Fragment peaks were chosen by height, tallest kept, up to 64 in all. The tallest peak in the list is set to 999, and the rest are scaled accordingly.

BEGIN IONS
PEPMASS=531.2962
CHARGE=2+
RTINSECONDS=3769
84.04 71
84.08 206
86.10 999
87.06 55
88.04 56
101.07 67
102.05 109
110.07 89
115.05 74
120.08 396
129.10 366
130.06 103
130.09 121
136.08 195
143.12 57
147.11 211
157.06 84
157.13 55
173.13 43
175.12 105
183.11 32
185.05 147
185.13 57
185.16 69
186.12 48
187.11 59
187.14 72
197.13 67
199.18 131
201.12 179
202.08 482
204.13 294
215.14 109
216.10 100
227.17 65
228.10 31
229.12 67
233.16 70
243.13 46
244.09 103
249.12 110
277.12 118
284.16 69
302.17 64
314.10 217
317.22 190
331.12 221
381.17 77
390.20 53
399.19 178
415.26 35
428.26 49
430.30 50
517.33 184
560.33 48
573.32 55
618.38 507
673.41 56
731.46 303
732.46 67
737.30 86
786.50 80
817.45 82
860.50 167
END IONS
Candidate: SNELTSLLGK
Assignment confidence: near certain
Other possibilities: none
PTMs: none; Backbone bonds with an ion: 8 of 9; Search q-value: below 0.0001; From protein: Pyrroline-5-carboxylate reductase (100122100, A0A7M7TCD7); Protein positions: 272-281; Species: Nasonia vitripennis; Neutral mass: 1060.578 Da; Stretches of unproven order: S1-N2
Peak annotations: 84.04 imm(E-18) | 84.08 imm(K-17) | 86.10 imm(L/I) | 87.06 imm(N) | 102.05 imm(E) | 129.10 y1-18 | 130.09 y1-17 | 147.11 y1 | 173.13 internal SL-28 | 183.11 internal SL-18 | 185.05 b2-17 | 186.12 y2-18 | 187.11 y2-17 | 187.14 internal LT-28 | 197.13 internal LT-18 | 199.18 internal LL-28 | 201.12 internal SL | 202.08 b2 | 204.13 y2 | 215.14 internal LT | 216.10 internal NE-28 | 227.17 internal LL | 243.13 internal EL | 244.09 internal NE | 284.16 internal LTS-18 | 302.17 internal LTS | 314.10 b3-17 | 317.22 y3 | 331.12 b3 | 415.26 internal LTSL | 430.30 y4 | 517.33 y5 | 618.38 y6 | 731.46 y7 | 860.50 y8

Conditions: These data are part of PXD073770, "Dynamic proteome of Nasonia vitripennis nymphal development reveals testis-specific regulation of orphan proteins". The material is from Nasonia vitripennis. Digestion enzyme: trypsin. Instrument = Q Exactive HF.